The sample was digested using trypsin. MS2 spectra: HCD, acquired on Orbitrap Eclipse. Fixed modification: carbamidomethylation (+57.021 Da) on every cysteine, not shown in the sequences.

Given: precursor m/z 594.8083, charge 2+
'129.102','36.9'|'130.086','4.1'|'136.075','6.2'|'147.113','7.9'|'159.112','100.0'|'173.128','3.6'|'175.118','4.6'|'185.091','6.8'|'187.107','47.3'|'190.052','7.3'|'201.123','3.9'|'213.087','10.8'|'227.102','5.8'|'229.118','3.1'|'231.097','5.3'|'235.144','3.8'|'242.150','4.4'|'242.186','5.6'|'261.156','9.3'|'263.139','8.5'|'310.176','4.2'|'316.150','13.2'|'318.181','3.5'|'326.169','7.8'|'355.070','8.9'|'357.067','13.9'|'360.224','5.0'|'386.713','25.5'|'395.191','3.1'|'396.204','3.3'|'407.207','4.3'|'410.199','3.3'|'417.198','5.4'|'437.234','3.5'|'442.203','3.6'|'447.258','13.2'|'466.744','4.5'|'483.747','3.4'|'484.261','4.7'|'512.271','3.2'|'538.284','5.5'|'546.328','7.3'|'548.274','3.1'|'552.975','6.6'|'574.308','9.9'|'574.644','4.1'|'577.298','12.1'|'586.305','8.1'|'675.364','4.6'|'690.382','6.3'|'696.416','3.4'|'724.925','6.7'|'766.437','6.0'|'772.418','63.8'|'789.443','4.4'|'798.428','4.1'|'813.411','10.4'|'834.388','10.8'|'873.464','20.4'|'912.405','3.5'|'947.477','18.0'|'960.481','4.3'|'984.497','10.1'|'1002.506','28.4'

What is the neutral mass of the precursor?
1187.602 Da; that is (m/z − 1.00728) times 2.

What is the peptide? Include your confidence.
SVETPEVSVGGK
Reliability: 0.99
Alternatives: none found

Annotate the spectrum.
| m/z | ion |
|---|---|
| 129.102 | y1-H2O |
| 130.086 | y1-NH3 |
| 147.113 | y1 |
| 159.112 | a2 |
| 187.107 | b2 |
| 201.123 | internal-VE-CO |
| 213.087 | internal-ET-H2O |
| 227.102 | internal-PE |
| 229.118 | internal-VE |
| 231.097 | internal-ET |
| 261.156 | y3 |
| 316.150 | b3 |
| 326.169 | internal-PEV |
| 360.224 | y4 |
| 386.713 | y8++ |
| 417.198 | b4 |
| 437.234 | y9++ |
| 447.258 | y5 |
| 512.271 | internal-PEVSV |
| 546.328 | y6 |
| 675.364 | y7 |
| 772.418 | y8 |
| 873.464 | y9 |
| 984.497 | y10-H2O |
| 1002.506 | y10 |

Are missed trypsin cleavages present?
None.

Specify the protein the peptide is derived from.
Neuroblast differentiation-associated protein AHNAK isoform X20 (Ahnak, A0A9J7GVT0), residues 4686 to 4697 (shared; other genes: 1).